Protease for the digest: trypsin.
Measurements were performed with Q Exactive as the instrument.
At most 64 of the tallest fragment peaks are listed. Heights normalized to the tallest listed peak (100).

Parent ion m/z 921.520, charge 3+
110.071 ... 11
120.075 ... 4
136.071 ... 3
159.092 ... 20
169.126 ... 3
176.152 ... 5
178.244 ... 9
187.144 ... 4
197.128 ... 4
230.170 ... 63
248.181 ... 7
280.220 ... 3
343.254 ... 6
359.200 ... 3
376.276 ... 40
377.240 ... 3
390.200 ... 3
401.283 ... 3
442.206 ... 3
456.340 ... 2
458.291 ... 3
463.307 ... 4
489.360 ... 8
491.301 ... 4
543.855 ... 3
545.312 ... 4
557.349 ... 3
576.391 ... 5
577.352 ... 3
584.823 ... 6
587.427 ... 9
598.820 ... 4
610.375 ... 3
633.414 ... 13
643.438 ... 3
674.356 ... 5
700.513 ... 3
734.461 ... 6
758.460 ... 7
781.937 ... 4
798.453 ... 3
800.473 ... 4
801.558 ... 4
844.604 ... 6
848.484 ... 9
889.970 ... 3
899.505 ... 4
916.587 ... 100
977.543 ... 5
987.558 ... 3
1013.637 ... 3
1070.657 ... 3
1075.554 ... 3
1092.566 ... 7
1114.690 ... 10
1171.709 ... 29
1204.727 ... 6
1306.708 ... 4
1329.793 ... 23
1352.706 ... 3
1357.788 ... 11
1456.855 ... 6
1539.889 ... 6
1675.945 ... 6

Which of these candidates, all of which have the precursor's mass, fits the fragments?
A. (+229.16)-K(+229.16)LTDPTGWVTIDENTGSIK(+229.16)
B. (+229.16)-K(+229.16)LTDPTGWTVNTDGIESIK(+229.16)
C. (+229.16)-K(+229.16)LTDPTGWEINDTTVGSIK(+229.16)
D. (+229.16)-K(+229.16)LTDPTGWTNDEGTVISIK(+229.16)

(+229.16)-K(+229.16)LTDPTGWVTIDENTGSIK(+229.16), listed as A.

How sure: almost certain
Annotation:
imm. W	159.092
tag ion	230.170
y(1)	376.276
b(3)++	401.283
internal PTGW	442.206
y(2)	489.360
y(3)	576.391
b(7)-H2O++	577.352
b(1)	587.427
y(4)	633.414
b(2)	700.513
y(5)	734.461
b(3)	801.558
b(4)	916.587
y(7)	977.543
b(5)	1013.637
y(8)-NH3	1075.554
y(8)	1092.566
b(6)	1114.690
b(7)	1171.709
y(10)	1306.708
a(8)	1329.793
b(8)	1357.788
b(9)	1456.855
b(10)-H2O	1539.889